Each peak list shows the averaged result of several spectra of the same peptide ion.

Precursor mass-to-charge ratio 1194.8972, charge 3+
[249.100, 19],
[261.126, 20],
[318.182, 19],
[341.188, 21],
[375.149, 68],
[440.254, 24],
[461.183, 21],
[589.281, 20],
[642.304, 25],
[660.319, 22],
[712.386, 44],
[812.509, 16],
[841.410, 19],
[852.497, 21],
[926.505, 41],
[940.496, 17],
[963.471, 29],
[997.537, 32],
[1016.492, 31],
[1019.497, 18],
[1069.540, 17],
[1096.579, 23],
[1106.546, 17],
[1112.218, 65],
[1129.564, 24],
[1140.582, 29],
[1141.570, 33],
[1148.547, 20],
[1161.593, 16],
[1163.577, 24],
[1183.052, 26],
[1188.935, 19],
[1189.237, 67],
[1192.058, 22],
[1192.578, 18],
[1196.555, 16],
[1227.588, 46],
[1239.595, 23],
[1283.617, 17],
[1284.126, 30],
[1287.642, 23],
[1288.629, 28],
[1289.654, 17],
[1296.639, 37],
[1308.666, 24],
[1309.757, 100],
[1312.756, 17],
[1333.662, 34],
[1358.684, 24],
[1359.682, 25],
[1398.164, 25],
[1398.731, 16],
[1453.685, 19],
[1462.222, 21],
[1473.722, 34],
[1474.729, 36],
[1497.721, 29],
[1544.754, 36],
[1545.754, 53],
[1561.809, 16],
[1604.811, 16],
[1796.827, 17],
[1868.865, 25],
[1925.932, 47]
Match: Q[-17.0265]HPDKAQEVLATAN[+0.9840]EVADHADAFAELDYNIFR
How sure: 99%
PTMs: cyclisation to pyroglutamate on Q1 and deamidation on N14
Formula: C158H232N42O54
Monoisotopic mass: 3581.6699 Da
Explained intensity: 59%
Bonds covered: 19 of 31
Source protein: Fatty acid metabolism regulator protein (fadR, P0A8V6)
Species: Escherichia coli
Fragment annotation: 712.386 y5; 940.496 y7; 1069.540 y8; 1140.582 y9; 1287.642 y10; 1358.684 y11; 1473.722 y12; 1544.754 y13; 841.410 y14++; 1796.827 y15; 1192.058 y21++; 1227.588 y22++; 1284.126 y23++; 1333.662 y24++; 1398.164 y25++; 1462.222 y26++; 1497.721 y27++; 1112.218 y30+++; 249.100 b2; 461.183 b4; 589.281 b5; 660.319 b6; 1016.492 b9; 1129.564 b10; 1148.547 b22++; 1183.052 y21-H2O++; 1453.685 y26-NH3++; 642.304 b6-H2O; 1189.237 precursor-NH3+++; 341.188 int PDK; 1141.570 y9 iso1; 1192.578 y21++ iso1; 1288.629 y10 iso1; 1289.654 y10 iso2; 1359.682 y11 iso1; 1474.729 y12 iso1; 1545.754 y13 iso1

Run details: In terms of species, the sample is from Escherichia coli. Fragmentation | HCD.